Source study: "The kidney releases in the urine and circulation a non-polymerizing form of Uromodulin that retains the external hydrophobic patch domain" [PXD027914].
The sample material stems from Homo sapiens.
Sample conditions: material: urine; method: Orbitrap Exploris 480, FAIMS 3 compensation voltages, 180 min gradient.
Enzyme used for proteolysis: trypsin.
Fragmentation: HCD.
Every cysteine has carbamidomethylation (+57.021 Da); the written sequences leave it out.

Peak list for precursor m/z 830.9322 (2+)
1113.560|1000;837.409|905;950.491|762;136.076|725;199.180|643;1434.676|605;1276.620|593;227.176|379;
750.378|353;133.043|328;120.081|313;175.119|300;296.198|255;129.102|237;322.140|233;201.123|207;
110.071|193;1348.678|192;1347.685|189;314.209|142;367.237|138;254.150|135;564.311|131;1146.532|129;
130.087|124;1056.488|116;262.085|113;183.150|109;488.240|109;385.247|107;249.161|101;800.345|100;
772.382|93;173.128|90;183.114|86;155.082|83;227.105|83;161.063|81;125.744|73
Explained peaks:
* 175.119 = y1+ +R
* 564.311 = y4+ +EIF
* 750.378 = y6+ +GE
* 837.409 = y7+ +S
* 950.491 = y8+ +L
* 1113.560 = y9+ +Y
* 1276.620 = y10+ +Y
* 1434.676 = y12+ +SA
* 227.176 = b2+ +LL
* 314.209 = b3+ +S
* 385.247 = b4+ +A
* 296.198 = b3-H2O+
* 367.237 = b4-H2O+
* 199.180 = a2+
* 173.128 = int. LS-CO
* 183.114 = int. LS-H2O
* 201.123 = int. LS
* 322.140 = int. SAY
* 120.081 = F immonium
* 136.076 = Y immonium
Possible identities:
  LLSAYYLSGEEIFR | 0.99
Molecular formula: C78H117N17O23 | Theoretical neutral mass: 1659.8508 Da | Precursor error: -0.6 ppm | Share of listed intensity explained: 75% | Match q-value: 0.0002 | Specificity: one end was not made by the enzyme | Residues whose order the peaks leave open: G9-E10, E11-F13